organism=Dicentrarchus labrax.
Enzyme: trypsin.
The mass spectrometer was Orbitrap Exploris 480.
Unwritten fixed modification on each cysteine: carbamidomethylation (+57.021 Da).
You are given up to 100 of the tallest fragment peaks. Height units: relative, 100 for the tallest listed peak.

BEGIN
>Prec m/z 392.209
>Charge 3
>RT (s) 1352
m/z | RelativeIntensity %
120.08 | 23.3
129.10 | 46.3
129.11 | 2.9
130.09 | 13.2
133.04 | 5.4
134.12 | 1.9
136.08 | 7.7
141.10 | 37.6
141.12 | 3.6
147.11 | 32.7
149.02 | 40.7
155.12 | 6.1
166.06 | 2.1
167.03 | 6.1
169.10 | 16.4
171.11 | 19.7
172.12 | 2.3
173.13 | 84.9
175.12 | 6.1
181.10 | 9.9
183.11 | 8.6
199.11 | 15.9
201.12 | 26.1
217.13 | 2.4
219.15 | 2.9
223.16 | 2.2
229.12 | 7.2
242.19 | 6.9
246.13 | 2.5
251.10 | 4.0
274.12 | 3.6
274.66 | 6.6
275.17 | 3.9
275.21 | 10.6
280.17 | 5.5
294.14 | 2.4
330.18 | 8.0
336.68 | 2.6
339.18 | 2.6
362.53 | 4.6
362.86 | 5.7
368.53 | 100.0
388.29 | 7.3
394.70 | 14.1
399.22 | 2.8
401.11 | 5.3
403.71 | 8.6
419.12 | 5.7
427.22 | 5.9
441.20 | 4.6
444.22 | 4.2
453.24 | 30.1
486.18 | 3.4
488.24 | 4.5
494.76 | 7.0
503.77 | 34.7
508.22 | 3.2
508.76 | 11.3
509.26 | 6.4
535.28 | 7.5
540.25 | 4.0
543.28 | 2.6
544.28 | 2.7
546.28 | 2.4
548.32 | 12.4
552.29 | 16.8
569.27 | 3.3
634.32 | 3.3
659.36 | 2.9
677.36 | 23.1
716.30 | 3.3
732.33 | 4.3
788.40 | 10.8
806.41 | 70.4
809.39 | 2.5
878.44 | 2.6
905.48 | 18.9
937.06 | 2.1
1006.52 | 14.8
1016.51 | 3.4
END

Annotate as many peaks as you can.
y1-18 (129.10); y1-17 (130.09); C(cam) immonium (133.04); a2 (141.10); y1 (147.11); b2 (169.10); internal-PT-28 (171.11); internal-TV-28 (173.13); internal-PT-18 (181.10); internal-TV-18 (183.11); internal-PT (199.11); internal-TV (201.12); internal-VE (229.12); internal-LK (242.19); internal-CL-28 (246.13); internal-CL (274.12); y4^2 (274.66); y2 (275.21); y5-18^2 (330.18); y5^2 (339.18); y9^3 (368.53); y3 (388.29); y6-18^2 (394.70); internal-EEC-18 (401.11); y6^2 (403.71); internal-EEC (419.12); internal-PTVE (427.22); y7^2 (453.24); y8-18^2 (494.76); y8^2 (503.77); y9-18^2 (543.28); y4 (548.32); y9^2 (552.29); y5-18 (659.36); y5 (677.36); y6-18 (788.40); y6 (806.41); y7 (905.48); y8 (1006.52)

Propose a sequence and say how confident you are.
APTVEECLKK
ID confidence: high